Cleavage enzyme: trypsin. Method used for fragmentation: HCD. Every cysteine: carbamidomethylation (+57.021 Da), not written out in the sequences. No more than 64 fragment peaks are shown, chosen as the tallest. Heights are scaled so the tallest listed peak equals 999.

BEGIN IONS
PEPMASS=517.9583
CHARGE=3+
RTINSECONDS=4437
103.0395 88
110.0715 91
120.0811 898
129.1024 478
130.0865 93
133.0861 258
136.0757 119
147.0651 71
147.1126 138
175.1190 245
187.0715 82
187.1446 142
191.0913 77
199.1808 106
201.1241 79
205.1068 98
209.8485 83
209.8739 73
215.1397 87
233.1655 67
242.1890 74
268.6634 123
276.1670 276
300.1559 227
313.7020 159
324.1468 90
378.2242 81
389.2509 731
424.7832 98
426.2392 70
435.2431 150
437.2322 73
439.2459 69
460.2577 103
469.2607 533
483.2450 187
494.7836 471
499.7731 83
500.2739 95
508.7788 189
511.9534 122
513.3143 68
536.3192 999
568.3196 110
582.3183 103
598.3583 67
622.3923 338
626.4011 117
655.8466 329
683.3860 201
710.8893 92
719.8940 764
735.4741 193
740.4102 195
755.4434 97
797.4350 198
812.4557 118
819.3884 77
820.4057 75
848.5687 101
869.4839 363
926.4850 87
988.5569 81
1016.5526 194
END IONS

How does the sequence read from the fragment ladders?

The precursor sits at m/z 517.9583 with charge 3+, so the neutral mass is 1550.853 Da.

y ions: C-terminus first, starting mass water plus a proton (19.018):
y1 175.1190: +156.1012 = R
y2 276.1670: +101.0480 = T
y3 389.2509: +113.0839 = L/I
y4 536.3192: +147.0683 = F
y5 683.3860: +147.0668 = F
y6 740.4102: +57.0242 = G
y7 797.4350: +57.0248 = G
Intact peptide (MH+) less the final y ion: 754.43 = an unread stretch

We read the b series from the N-terminus, starting from a proton (1.007):
b2 242.1890: +241.1817 = perhaps K + L/I (order unknown)
b ion 626.4011: +384.2121 = an unread stretch
b ion 755.4434: +129.0423 = E
b ion 812.4557: +57.0123 = G
b ion 869.4839: +57.0282 = G
b ion 1016.5526: +147.0687 = F

Sequence with mass gaps: <241.1817><384.2121>EGGFFLTR. L = Leu or Ile.

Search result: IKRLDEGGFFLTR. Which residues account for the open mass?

IK accounts for the 241.1817 gap (calc. 241.179).
RLD accounts for the 384.2121 gap (calc. 384.212).
Total: 1550.857 Da calculated, 1550.853 Da from the precursor.

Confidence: secure
Fragment assignments: 120.0811 [imm F], 175.1190 [y1+], 187.0715 [int. EG], 187.1446 [int. LT-CO], 215.1397 [int. LT], 242.1890 [b2+], 268.6634 [y4++], 276.1670 [y2+], 313.7020 [b5++], 378.2242 [b6++], 389.2509 [y3+], 426.2392 [b8-H2O++], 435.2431 [b8++], 499.7731 [b9-H2O++], 500.2739 [b9-H2O++ iso1], 508.7788 [b9++], 511.9534 [prec-H2O+++], 513.3143 [int. KRLD], 536.3192 [y4+], 582.3183 [b10++], 626.4011 [b5+], 655.8466 [y11++], 683.3860 [y5+], 710.8893 [y12-H2O++], 719.8940 [y12++], 740.4102 [y6+], 755.4434 [b6+], 797.4350 [y7+], 812.4557 [b7+], 869.4839 [b8+], 988.5569 [a9+], 1016.5526 [b9+]